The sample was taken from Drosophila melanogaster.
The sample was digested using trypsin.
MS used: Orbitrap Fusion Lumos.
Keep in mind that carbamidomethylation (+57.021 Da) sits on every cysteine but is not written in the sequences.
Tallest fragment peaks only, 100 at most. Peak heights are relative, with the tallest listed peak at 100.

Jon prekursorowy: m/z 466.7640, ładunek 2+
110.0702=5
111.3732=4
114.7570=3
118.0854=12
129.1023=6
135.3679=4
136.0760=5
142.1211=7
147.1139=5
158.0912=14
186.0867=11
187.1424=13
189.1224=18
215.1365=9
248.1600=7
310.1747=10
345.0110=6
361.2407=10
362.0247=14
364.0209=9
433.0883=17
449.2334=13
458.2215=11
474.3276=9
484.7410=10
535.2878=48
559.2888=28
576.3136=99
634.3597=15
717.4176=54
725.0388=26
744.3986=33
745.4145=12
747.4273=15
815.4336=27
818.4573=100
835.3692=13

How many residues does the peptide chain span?
Its length is 8 residues.

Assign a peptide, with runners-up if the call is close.
NALVPQYK
Match probability: 98%

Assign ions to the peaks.
147.1139 [y1 +K], 310.1747 [y2 +Y], 535.2878 [y4 +PQ], 634.3597 [y5 +V], 747.4273 [y6 +L], 186.0867 [b2 +NA], 129.1023 [y1-H2O], 158.0912 [a2], 136.0760 [immonium Y]